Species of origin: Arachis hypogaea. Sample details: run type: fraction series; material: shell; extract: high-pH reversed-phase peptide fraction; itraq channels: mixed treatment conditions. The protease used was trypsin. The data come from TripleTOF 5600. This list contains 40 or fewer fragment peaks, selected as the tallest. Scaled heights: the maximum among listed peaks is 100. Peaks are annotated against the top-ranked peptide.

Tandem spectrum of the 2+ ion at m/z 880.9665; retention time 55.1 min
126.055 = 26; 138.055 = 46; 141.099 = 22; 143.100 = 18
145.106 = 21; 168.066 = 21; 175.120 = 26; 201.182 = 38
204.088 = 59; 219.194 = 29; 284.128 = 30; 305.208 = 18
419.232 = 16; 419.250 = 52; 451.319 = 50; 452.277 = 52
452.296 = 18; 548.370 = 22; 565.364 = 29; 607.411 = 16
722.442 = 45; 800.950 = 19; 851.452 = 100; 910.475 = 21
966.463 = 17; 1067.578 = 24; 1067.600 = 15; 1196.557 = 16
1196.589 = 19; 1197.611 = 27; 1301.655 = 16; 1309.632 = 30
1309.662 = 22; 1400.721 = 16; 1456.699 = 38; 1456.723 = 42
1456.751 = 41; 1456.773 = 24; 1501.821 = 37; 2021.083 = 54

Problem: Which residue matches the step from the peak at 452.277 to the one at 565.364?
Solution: The gap is 113.087, which matches leucine or isoleucine (L/I), residue mass 113.084.

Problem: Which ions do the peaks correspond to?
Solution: 175.120 y1 | 419.250 y3 | 452.277 b1 | 565.364 b2 | 851.452 y7 | 910.475 b5 | 966.463 y8 | 1196.557 y10 | 1309.632 y11

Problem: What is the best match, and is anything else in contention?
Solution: (+304.21)-FLTEDGLFDMIR [99%]